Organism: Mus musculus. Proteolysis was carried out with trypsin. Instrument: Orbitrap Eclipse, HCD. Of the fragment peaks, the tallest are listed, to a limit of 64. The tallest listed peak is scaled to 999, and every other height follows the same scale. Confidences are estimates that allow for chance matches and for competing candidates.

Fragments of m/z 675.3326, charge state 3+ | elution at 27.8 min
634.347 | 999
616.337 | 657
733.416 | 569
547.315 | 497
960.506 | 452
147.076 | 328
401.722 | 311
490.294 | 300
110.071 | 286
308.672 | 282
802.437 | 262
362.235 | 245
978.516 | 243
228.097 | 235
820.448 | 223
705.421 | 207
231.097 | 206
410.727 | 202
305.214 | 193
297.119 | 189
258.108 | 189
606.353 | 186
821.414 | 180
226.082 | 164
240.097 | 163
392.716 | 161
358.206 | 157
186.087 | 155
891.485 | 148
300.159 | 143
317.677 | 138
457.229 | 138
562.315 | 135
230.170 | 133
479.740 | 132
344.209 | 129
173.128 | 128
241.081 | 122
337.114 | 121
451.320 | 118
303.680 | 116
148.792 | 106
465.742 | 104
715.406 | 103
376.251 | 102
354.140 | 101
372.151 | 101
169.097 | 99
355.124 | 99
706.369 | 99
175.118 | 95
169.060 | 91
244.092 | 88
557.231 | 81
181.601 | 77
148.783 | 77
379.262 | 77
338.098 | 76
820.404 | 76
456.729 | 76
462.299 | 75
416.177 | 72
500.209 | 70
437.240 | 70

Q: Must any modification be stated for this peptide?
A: Yes, the peptide carries a TMTpro tag on the N-terminus.

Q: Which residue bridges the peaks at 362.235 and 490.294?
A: The residue matching the gap of 128.059 is glutamine (Q), residue mass 128.059.

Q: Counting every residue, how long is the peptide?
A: It has 17 residues.

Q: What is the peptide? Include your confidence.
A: [+304.2071]-GQGSVSASITEGQQNEQ 99%

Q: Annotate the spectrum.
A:
* 634.347 = b4+
* 616.337 = b4-H2O+
* 733.416 = b5+
* 547.315 = b3+
* 960.506 = b8-H2O+
* 147.076 = y1+
* 490.294 = b2+
* 802.437 = b6-H2O+
* 362.235 = b1+
* 978.516 = b8+
* 820.448 = b6+
* 705.421 = a5+
* 231.097 = internal-TE
* 305.214 = tag ion
* 258.108 = y2-H2O+
* 606.353 = a4+
* 226.082 = internal-NE-H2O
* 186.087 = internal-QG
* 891.485 = b7+
* 715.406 = b5-H2O+
* 372.151 = y3-H2O+
* 244.092 = internal-NE
* 462.299 = a2+
* 416.177 = internal-TEGQ
* 500.209 = y4-H2O+

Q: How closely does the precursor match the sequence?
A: The calculated value is m/z 675.3332, and the resulting error is -0.9 ppm.